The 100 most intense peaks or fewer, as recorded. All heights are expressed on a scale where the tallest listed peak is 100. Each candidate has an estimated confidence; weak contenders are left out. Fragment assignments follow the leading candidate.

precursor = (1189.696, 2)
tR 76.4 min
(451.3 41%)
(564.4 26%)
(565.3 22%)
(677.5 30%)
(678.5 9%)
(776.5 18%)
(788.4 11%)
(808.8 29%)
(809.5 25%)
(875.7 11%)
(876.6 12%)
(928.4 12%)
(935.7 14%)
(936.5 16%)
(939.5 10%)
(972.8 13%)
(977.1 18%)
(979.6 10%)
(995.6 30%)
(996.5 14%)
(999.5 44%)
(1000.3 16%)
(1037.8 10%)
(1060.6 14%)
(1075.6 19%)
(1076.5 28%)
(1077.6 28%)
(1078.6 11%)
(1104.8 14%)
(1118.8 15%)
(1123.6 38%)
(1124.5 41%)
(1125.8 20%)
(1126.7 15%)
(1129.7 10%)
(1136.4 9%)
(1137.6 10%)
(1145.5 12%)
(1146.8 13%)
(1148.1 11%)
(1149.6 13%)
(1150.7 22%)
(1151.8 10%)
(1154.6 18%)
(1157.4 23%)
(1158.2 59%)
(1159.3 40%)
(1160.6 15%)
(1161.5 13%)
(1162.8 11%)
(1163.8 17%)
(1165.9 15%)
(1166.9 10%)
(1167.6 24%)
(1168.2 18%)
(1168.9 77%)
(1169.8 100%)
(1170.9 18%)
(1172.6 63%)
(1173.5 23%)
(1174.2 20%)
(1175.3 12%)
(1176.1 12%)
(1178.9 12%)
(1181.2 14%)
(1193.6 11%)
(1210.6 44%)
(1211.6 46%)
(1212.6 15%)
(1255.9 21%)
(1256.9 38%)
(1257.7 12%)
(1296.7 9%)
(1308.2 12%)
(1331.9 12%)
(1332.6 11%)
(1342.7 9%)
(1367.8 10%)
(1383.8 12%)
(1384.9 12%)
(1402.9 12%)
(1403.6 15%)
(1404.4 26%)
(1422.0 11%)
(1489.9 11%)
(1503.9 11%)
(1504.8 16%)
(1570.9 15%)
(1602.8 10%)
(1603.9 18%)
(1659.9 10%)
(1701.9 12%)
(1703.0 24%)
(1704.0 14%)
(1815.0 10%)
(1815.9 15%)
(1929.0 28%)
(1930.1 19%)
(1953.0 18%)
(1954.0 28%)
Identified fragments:
451.3  y1
564.4  y2
677.5  y3
776.5  y4
875.7  y5
1168.9  y8
1255.9  y9
1383.8  y10
809.5  b5
995.6  b6
1123.6  b7
1210.6  b8
1503.9  b11
1602.8  b12
1701.9  b13
1815.0  b14
1193.6  b8-NH3
678.5  y3 M+1
996.5  b6 M+1
1384.9  y10 M+1
Suggested sequence: (+304.21)-TTSSQWQSPPVVVILK(+304.21)
Estimated probability: 0.99
Molecular formula: C97[13C]14H182N22[15N]4O30
Calculated mass: 2377.3866 Da
Explained intensity: 23%
Bonds covered: 9 of 15
Protein's organism: Homo sapiens
Precursor neutral mass: 2377.377 Da
Residues whose order the peaks leave open: T1-Q5, P9-V11

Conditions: The sample was taken from Homo sapiens. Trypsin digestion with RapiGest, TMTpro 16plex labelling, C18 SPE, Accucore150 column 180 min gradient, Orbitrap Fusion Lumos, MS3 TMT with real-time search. The proteins underwent trypsin digestion. Acquisition details: instrument Orbitrap Fusion Lumos, fragmentation CID. MS2 resolution: low (0.5 m/z tolerance).